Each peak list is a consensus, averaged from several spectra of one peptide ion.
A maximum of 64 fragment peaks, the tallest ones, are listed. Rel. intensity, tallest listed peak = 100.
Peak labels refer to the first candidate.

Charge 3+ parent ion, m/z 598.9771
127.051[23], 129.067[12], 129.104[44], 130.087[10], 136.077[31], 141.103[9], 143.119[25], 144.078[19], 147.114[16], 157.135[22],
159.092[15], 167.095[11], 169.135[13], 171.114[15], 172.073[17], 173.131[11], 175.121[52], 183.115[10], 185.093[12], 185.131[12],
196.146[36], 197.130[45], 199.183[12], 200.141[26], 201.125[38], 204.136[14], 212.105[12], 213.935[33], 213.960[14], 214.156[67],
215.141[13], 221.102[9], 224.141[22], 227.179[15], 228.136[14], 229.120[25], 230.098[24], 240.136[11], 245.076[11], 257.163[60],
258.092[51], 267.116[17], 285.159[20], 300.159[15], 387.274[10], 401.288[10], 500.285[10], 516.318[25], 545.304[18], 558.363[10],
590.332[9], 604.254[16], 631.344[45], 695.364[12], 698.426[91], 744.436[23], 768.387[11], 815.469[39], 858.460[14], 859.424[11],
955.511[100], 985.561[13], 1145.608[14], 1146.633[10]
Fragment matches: y1 +R = 175.12; y3 +VL = 387.27; y4 +E = 516.32; y5 +D = 631.34; y6 +L = 744.44; y7 +A = 815.47; y10 +C(+57.02)GI = 1145.61; b1 +(+57.02)-N = 172.07; b2 +L = 285.16; a1 = 144.08; a2 = 257.16; internal ALD = 300.16
Suggested sequence: (+57.02)-NLVEHC(+57.02)GIALDEVLR
Chance of being right: 0.90
Other possibilities: NLVEH(+57.02)C(+57.02)GIALDEVLR - 0.10
PTMs: carbamidomethylation on the N-terminus and carbamidomethylation on C6
Cleavages seen: 9 of 14
Protein match: N-acetylglucosamine-6-phosphate deacetylase (nagA, P0AF18)
Position in protein: 319-333
Organism: Escherichia coli
Residues whose order the peaks leave open: V3-H5, C6-I8, V13-L14

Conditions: Organism of origin: Escherichia coli. Fragmentation method: HCD.